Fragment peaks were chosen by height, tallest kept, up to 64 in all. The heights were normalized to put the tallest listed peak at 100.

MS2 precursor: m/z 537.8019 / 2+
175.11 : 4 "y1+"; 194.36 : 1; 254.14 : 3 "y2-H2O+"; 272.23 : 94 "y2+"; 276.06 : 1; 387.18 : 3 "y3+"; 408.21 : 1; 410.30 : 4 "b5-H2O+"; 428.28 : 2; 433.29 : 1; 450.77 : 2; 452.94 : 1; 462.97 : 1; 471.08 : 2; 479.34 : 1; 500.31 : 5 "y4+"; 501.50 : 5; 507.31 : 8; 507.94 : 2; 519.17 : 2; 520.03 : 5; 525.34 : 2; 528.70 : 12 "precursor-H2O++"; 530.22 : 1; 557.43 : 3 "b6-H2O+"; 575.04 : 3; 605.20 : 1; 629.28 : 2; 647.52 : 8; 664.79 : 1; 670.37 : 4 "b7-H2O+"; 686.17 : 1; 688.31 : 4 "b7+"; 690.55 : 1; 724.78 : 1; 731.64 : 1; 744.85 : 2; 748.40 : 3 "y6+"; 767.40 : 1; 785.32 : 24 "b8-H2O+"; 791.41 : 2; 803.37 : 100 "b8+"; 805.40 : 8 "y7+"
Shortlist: {"VGLGTFIDPR": "firm"}
Mods: none; Molecular formula: C49H79N13O14; Theoretical neutral mass: 1073.5869 Da; Backbone bonds with an ion: 6 of 9; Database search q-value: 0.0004; Source protein: Acetate CoA-transferase YdiF (ydiF, A0A136WE04); Location: 129-138; Residues the ladder does not order: V1-L3, T5-F6

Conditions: Species listed for the study: Acetobacterium wieringae and Anaerotignum neopropionicum DSM 3847. Experimental condition: strain: Acetobacterium wieringae strain JM + Anaerotignum neopropionicum DSM 3847; material: cell pellet; treatment: carbon monoxide with 20 mM acetate; medium: basal medium with 1 mM formate, 0.1 g/L yeast extract, 20 mM acetate, CO/N2/CO2 (50:30:20) headspace; time: day 15; extract: SDS lysate, in-gel trypsin digest; fraction: gel slice 2. Digest: trypsin. Run on LTQ Orbitrap, fragmented with CID. MS2 resolution: low (0.5 m/z tolerance).